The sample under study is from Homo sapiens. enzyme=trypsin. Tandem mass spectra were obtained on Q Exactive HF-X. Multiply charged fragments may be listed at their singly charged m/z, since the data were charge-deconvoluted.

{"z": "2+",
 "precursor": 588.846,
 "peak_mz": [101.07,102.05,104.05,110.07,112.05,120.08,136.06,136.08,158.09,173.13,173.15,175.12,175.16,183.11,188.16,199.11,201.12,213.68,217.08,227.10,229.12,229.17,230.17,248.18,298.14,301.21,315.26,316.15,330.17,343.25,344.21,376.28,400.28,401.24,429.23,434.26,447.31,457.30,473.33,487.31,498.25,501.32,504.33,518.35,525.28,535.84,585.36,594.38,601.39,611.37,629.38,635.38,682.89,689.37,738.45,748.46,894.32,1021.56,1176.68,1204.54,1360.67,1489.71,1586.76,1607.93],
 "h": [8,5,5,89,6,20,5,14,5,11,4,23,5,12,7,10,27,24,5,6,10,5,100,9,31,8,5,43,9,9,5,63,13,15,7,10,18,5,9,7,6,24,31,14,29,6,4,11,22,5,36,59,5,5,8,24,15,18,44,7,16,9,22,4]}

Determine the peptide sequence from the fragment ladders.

Precursor (2+) at m/z 588.846: neutral mass 1175.677 Da.

Series: y; read from: C-terminus; start: water plus a proton (19.018):
y1 376.28: +357.26 = K(+229.16)
y2 504.33: +128.05 = Q
y3 635.38: +131.05 = M
y4 748.46: +113.08 = L/I
Difference between MH+ and the last y ion: 428.22 = a stretch that the mass alone does not identify

Take a proton (1.007) as the start and read the b series from the N-terminus:
b2 201.12: +200.11 = possibly L/I + S, or T + V (order not shown)
b3 316.15: +115.03 = D
b4 429.23: +113.08 = L/I

Putting the steps together: <gap 200.11>DLLMQK(tmt). This is not a full sequence. L stands for leucine or isoleucine, which have the same mass.

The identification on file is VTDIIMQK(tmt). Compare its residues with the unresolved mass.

200.11: VT, 200.116 by calculation
Its calculated mass is 1175.679 Da, and the precursor gives 1175.677.

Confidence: 99%
Fragment assignments: 101.07 Q immonium; 104.05 M immonium; 173.13 a2; 183.11 b2-H2O; 201.12 b2; 230.17 tag ion; 298.14 b3-H2O; 316.15 b3; 330.17 int. TDI; 376.28 y1; 401.24 a4; 429.23 b4; 487.31 y2-NH3; 504.33 y2; 635.38 y3; 748.46 y4